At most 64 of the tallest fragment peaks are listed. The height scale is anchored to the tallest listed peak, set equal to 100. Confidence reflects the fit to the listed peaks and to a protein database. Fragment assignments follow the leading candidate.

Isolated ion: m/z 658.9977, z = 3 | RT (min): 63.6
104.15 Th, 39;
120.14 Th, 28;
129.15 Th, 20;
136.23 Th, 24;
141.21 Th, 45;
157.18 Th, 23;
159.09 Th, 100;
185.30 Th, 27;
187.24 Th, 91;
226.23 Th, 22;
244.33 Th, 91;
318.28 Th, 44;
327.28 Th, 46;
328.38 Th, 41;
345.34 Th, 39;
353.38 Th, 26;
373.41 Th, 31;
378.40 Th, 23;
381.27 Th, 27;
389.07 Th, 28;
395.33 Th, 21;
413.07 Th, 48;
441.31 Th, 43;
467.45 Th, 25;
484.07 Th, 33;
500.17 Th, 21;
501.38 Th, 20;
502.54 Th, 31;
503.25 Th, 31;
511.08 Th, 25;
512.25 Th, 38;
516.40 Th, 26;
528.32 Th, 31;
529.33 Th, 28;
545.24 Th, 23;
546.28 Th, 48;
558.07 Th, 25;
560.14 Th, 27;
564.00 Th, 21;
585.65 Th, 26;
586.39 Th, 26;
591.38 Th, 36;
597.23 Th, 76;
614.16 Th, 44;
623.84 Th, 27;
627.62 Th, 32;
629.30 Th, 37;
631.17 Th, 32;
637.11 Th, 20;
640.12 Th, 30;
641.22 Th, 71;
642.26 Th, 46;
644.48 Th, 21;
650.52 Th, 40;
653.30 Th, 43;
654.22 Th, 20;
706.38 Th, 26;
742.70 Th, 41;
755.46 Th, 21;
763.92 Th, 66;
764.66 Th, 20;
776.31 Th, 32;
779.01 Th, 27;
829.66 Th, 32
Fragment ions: y2 +PK (244.33) | y3 +T (345.34) | y4 +K[+43.0058] (516.40) | y6^2 +FL (389.07) | y13^2 (763.92) | y14^2 +M (829.66) | y15^3 +M (597.23) | y16^3 +E (640.12) | b2 +GE (187.24) | b3 +M (318.28) | b5-18 (546.28) | parent-18^3 (653.30) | Imm-M (104.15) | Imm-F (120.14)
Proposed peptides:
  GEMMDLQHGSLFLK[+43.0058]TPK (prob. 90%)
Formula: C86H139N23O26S2 | Calculated mass: 1973.9703 Da | Matched intensity: 30% | Backbone bonds with an ion: 8 of 16 | Source protein: L-lactate dehydrogenase A chain (Ldha, P06151) | Protein positions: 60-76 | Organism: Mus musculus | Measured neutral mass: 1973.971 Da | Order taken from the database: D5-L11, F12-L13, P16-K17

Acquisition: Organism: Mus musculus. The study profiles the retinal proteome of three inherited retinal degeneration mouse models (rd10, RhoP23H/WT and Rpe65 knockout) against age- and sex-matched wild-type mice to find shared disease pathways and drug targets in retinitis pigmentosa. Cohorts were raised at two institutions and measured in three facilities with data-dependent or data-independent acquisition. The runs here are P23H heterozygous retinas from one data-dependent acquisition cohort. Experimental condition: material: retina; genotype: RhoP23H/WT heterozygous; health: retinitis pigmentosa model (autosomal dominant). The proteins had been digested by trypsin. The instrument in this experiment was Orbitrap Fusion Lumos; ions were fragmented by HCD. Expect fragment mass errors of up to 0.5 m/z.